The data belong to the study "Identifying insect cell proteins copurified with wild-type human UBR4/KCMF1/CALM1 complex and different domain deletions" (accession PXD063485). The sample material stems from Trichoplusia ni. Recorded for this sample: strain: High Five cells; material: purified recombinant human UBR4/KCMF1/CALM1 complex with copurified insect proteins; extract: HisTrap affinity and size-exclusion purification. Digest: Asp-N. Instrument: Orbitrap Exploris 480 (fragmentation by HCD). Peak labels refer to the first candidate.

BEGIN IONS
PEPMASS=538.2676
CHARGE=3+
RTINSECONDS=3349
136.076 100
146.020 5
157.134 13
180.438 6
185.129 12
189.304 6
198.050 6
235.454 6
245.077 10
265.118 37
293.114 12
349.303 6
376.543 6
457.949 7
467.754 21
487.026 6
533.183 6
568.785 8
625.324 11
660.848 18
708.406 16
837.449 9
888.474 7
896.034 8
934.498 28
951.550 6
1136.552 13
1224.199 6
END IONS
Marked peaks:
136.08	immonium Y
157.13	internal-AL-CO
185.13	internal-AL
265.12	a2
293.11	b2
467.75	y7 2+
568.79	y9 2+
625.32	y10 2+
660.85	y11 2+
708.41	y5
837.45	y6
934.50	y7
1136.55	y9
Candidate: YEALSDPEKRELY
Confidence in the match: almost certain, 99%
Modified residues: none
Calculated mass: 1611.7781 Da
Precursor mass error: +1.8 ppm
Intensity explained: 75%
Protein match: DnaJ homolog shv (LOC113493285, A0A7E5VFE9)
Order not shown by the fragments: Y1-E2, S5-D6, K9-Y13